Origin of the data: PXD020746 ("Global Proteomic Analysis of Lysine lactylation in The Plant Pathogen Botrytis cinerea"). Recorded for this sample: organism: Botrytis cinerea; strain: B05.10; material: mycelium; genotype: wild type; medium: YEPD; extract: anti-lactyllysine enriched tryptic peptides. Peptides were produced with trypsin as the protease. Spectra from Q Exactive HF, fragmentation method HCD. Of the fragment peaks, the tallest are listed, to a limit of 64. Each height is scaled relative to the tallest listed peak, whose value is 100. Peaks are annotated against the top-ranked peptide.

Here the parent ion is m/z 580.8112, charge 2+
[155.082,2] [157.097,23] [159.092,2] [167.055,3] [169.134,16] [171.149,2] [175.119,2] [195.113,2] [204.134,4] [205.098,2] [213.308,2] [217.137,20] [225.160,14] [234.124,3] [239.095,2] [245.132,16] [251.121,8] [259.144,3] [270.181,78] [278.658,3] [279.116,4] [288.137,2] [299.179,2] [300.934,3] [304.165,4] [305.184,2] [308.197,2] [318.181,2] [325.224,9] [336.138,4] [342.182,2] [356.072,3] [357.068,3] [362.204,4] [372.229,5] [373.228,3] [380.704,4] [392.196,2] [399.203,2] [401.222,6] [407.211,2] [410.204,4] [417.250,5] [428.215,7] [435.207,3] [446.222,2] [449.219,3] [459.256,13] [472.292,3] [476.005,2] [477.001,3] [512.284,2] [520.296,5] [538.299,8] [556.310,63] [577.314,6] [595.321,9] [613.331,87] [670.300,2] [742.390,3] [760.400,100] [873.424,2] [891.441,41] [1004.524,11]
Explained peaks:
m/z 155.082: int(GP)
m/z 157.097: b2
m/z 195.113: int(PP)
m/z 204.134: y2
m/z 205.098: int(FG)
m/z 217.137: int(LM-CO)
m/z 245.132: int(LM)
m/z 251.121: int(MF-CO)
m/z 270.181: b3
m/z 278.658: y6²⁺
m/z 279.116: int(MF)
m/z 305.184: y3
m/z 336.138: int(MFG)
m/z 362.204: y4
m/z 373.228: a4
m/z 380.704: y8²⁺
m/z 399.203: int(FGPP)
m/z 401.222: b4
m/z 410.204: int(PPGTG)
m/z 446.222: y9²⁺
m/z 449.219: int(LMFG)
m/z 459.256: y5
m/z 538.299: y6-H2O
m/z 556.310: y6
m/z 595.321: y7-H2O
m/z 613.331: y7
m/z 742.390: y8-H2O
m/z 760.400: y8
m/z 873.424: y9-H2O
m/z 891.441: y9
m/z 1004.524: y10
Assignment: GVLMFGPPGTGK
Certainty: 99%
Not ruled out: -
Elemental formula: C53H85N13O14S; Error: +1.6 ppm; Matched intensity: 81%; Bonds covered: 9 of 11; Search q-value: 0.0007; Measured neutral mass: 1159.608 Da; Order taken from the database: G1-V2, G11-K12